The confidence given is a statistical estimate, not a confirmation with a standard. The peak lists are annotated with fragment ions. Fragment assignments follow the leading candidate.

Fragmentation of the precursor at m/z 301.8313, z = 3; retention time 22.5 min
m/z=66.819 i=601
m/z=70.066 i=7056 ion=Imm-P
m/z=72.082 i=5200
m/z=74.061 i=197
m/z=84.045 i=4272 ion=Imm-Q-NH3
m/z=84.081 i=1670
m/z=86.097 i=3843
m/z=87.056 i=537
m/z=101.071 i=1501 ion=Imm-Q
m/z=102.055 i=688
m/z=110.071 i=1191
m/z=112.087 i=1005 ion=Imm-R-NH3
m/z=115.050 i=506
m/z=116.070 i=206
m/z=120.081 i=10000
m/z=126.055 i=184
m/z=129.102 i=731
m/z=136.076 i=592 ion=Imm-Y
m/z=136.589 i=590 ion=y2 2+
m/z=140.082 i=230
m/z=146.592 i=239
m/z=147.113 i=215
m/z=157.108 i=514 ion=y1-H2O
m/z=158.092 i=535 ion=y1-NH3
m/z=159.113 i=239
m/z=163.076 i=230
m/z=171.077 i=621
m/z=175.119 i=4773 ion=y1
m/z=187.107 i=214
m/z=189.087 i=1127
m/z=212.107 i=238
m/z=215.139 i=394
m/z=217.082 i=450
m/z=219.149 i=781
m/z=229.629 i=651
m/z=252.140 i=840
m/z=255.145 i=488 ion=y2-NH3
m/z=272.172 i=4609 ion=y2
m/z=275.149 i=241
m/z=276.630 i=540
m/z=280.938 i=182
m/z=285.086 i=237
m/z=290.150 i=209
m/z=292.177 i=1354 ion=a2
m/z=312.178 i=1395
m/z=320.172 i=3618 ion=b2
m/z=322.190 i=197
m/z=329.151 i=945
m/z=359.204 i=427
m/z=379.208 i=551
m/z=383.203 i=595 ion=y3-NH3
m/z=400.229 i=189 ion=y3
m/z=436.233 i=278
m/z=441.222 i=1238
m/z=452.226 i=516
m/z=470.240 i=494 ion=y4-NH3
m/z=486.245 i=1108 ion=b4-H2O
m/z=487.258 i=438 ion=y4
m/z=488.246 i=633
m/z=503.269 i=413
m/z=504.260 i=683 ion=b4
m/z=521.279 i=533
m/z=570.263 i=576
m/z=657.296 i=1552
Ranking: {"RYPSQPR": "99%"}
PTMs: none
Calculated mass: 902.4722 Da
Precursor error: -0.2 ppm
Intensity explained: 45%
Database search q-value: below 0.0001
From protein: Alpha-N-acetylglucosaminidase (Naglu, O88325)
Position in protein: 712-718
Organism: Mus musculus
Precursor neutral mass: 902.472 Da

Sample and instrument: The sample material stems from Mus musculus. The study asks how Anks3 mediates cilia-dependent polycystin signaling in the kidney. Anks3 was immunoprecipitated from primary kidney cell cultures of an inducible Pkd1 conditional mouse line, with (Pkd1 knockout) or without (wild type) in vitro doxycycline induction, three mice each. The Anks3 interactors and phosphorylation changes were compared by label-free proteomics. Experimental condition: strain: Pkd1 flox/flox; Pax8rtTA; TetOCre; material: primary kidney cell culture; extract: anti-Anks3 immunoprecipitate, 75 kDa gel band. The digestion used trypsin. Which instrument? Q Exactive Plus.